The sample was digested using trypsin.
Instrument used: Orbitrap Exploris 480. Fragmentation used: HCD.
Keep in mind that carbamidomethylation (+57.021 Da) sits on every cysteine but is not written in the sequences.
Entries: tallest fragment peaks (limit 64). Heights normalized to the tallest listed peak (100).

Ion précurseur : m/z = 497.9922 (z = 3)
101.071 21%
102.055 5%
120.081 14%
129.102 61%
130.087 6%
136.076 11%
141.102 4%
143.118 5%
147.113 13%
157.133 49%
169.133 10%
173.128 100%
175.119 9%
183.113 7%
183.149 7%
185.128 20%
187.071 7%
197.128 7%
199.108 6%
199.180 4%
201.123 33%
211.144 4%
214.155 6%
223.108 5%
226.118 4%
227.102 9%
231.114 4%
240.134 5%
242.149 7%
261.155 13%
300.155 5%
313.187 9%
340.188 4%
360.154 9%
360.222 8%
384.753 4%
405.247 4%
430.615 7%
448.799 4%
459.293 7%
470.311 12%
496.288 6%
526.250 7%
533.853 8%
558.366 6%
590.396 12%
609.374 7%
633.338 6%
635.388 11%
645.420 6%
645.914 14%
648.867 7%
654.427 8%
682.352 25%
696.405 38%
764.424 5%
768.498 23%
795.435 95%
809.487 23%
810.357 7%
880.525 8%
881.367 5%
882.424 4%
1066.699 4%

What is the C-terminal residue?
Lysine, K.

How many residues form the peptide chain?
14 residues in total.

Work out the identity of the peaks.
147.113 is y1, 261.155 is y2, 360.222 is y3, 459.293 is y4, 558.366 is y5, 768.498 is y7, 384.753 is y7^2, 448.799 is y8^2, 1066.699 is y10, 533.853 is y10^2, 590.396 is y11^2, 654.427 is y12^2, 185.128 is b2, 313.187 is b3, 129.102 is y1-H2O, 130.087 is y1-NH3, 645.914 is y12-NH3^2, 157.133 is a2, 101.071 is imm Q

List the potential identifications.
  ALQIGLKPIVVVNK: 99%

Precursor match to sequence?
The computed m/z is 497.9922; the error is therefore 0.0 ppm.

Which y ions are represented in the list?
y1, y2, y3, y4, y5, y7, y8, y10, y11 and y12.

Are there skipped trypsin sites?
None were missed.

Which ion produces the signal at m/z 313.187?
That's b3 at m/z 313.187, in other words the first 3 residues (ALQ), charge 1+.